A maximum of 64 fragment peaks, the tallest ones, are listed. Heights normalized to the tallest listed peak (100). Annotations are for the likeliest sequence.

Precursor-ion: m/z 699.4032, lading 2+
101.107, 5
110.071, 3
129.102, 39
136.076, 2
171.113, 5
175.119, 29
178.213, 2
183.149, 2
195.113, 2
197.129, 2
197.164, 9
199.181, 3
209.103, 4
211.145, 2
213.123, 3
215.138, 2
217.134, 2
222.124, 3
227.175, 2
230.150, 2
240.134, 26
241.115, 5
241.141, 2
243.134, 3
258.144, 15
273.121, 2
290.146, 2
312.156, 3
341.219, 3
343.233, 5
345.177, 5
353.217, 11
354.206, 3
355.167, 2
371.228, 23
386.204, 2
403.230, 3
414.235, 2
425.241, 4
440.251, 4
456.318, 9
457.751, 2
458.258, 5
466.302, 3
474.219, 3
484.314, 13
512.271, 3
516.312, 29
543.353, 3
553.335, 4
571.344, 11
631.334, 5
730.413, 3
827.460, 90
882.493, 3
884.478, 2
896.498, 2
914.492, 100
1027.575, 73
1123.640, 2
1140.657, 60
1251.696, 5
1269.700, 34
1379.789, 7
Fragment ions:
175.119 y1 +R
290.146 y2 +D
403.230 y3 +I
516.312 y4 +I
631.334 y5 +D
730.413 y6 +V
827.460 y7 +P
414.235 y7²⁺
914.492 y8 +S
457.751 y8²⁺
1027.575 y9 +L
1140.657 y10 +I
1269.700 y11 +E
258.144 b2 +KE
371.228 b3 +I
484.314 b4 +L
571.344 b5 +S
882.493 b8 +PVD
273.121 y2-NH3
386.204 y3-NH3
1123.640 y10-NH3
1251.696 y11-H2O
240.134 b2-H2O
241.115 b2-NH3
353.217 b3-H2O
354.206 b3-NH3
466.302 b4-H2O
553.335 b5-H2O
101.107 a1
230.150 a2
343.233 a3
456.318 a4
543.353 a5
197.129 internal PV
199.181 internal IL-CO
215.138 internal EI-CO
227.175 internal IL
243.134 internal EI
312.156 internal PVD
425.241 internal PVDI
Best match: KEILSPVDIIDR
Probability: 0.99
Competing matches: none close
Mods: none
Chemical formula: C62H108N16O20
Theoretical neutral mass: 1396.7926 Da
Mass error: -0.5 ppm
Matched intensity: 84%
Bonds covered: 11 of 11
Neutral mass: 1396.792 Da
Stretches of unproven order: none

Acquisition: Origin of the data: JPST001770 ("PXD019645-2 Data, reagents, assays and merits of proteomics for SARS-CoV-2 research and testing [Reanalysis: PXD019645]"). Protease: trypsin. The data come from Orbitrap Fusion Lumos.